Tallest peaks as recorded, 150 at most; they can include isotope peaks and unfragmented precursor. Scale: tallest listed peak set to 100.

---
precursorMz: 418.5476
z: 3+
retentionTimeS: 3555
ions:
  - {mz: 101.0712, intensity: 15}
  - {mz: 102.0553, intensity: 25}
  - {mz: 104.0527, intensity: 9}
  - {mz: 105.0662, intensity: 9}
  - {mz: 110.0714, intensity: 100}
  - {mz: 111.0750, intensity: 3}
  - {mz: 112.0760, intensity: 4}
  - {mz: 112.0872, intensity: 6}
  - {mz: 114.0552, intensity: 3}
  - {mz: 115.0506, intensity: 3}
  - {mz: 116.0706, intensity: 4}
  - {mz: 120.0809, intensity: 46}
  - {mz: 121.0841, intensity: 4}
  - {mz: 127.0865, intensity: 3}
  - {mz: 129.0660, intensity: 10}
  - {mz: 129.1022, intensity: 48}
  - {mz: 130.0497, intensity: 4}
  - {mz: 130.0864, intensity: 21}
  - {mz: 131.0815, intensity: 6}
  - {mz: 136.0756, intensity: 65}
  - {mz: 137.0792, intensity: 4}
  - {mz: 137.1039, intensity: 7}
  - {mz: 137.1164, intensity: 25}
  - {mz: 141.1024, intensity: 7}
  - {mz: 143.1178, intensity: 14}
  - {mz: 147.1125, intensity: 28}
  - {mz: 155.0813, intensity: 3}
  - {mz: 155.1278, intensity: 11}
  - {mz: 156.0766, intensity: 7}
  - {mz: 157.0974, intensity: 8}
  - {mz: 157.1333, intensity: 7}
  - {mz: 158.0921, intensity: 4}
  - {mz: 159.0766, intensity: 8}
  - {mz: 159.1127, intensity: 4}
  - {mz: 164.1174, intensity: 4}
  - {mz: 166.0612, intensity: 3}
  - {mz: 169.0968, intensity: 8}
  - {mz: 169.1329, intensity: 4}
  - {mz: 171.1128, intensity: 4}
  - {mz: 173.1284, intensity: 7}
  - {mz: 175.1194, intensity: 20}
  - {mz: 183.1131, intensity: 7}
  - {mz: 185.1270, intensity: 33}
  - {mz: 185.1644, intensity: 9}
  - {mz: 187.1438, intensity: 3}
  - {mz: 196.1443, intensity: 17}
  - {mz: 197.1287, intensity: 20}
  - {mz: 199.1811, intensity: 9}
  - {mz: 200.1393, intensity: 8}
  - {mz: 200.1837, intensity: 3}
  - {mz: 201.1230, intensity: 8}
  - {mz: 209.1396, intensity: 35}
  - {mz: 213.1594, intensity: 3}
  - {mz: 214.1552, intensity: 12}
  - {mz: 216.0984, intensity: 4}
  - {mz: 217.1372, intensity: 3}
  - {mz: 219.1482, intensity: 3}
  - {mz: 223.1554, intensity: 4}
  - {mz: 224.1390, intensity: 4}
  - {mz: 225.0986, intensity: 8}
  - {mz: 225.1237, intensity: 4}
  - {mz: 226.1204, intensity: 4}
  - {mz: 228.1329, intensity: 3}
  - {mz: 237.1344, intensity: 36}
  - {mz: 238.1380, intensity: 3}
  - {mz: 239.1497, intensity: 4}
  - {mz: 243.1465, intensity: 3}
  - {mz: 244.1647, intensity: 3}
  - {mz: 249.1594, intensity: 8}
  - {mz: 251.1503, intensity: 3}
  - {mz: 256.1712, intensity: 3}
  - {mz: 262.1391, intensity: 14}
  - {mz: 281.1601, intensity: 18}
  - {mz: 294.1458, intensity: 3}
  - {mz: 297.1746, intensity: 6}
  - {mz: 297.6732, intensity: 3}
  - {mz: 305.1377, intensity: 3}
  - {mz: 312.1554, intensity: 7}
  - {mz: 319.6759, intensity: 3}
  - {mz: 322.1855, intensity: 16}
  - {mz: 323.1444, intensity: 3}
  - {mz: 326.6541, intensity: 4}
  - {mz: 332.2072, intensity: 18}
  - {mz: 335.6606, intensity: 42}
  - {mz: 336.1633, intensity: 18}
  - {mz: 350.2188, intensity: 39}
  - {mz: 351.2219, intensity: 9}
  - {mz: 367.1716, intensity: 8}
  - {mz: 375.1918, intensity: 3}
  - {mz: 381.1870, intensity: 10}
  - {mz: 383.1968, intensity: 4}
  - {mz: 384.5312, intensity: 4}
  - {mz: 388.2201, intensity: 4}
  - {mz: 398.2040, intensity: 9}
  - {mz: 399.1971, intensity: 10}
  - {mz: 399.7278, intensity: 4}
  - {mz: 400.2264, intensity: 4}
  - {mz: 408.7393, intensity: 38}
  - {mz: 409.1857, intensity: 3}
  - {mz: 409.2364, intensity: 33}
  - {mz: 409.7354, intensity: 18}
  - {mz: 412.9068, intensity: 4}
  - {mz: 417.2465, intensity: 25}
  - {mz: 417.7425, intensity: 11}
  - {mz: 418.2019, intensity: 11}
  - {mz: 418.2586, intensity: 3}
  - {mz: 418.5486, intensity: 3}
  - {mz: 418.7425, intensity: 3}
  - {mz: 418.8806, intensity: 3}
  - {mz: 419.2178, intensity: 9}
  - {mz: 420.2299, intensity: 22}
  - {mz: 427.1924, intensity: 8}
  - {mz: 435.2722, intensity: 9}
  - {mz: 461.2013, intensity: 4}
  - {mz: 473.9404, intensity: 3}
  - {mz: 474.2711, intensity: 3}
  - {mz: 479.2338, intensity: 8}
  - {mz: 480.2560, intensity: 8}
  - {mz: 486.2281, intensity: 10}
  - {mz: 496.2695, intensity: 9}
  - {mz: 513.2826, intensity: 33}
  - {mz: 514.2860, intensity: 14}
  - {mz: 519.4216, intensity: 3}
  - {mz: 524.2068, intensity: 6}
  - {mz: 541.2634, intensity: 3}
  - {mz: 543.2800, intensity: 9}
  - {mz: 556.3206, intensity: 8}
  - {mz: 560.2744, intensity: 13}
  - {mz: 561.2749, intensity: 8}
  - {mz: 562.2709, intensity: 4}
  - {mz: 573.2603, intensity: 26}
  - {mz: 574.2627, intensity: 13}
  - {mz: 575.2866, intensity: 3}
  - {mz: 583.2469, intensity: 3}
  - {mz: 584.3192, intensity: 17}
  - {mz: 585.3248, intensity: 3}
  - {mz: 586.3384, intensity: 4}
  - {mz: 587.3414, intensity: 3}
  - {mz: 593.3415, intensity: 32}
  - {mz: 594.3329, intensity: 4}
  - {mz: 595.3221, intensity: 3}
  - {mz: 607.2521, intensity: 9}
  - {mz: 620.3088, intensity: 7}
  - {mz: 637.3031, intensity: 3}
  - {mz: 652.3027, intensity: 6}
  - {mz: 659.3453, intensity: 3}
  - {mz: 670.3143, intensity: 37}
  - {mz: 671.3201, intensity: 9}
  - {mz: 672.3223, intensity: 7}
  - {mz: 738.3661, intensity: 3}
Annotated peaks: 147.1125 is y1, 262.1391 is y2, 399.1971 is y3, 486.2281 is y4, 573.2603 is y5, 670.3143 is y6, 335.6606 is y6++, 237.1344 is b2, 350.2188 is b3, 513.2826 is b4, 584.3192 is b5, 129.1022 is y1-H2O, 130.0864 is y1-NH3, 381.1870 is y3-H2O, 652.3027 is y6-H2O, 326.6541 is y6-H2O++, 332.2072 is b3-H2O, 209.1396 is a2, 556.3206 is a5, 418.5486 is precursor+++, 524.2068 is int(PSSHN[Deamidated]), 110.0714 is Imm-H, 136.0756 is Imm-Y, 111.0750 is Imm-H isotope, 137.0792 is Imm-Y isotope, 238.1380 is b2 isotope, 336.1633 is y6++ isotope, 351.2219 is b3 isotope, 418.8806 is precursor+++ isotope, 514.2860 is b4 isotope, 574.2627 is y5 isotope, 585.3248 is b5 isotope, 671.3201 is y6 isotope, 672.3223 is y6 2nd isotope
Candidate: HVIYAPSSHN[Deamidated]K [99%]
Mods: deamidation on N10
Error: +0.7 ppm
Share of listed intensity explained: 42%
Order not fixed by the main ion series: H1-V2

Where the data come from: The sample is from Homo sapiens. Sample details: material: prostate tissue (FFPE); method: Super-SILAC spike-in, Q Exactive; extract: whole cell protein extract, FASP, SAX fractionated. The peptides come from proteins digested with trypsin. Fragmentation = HCD.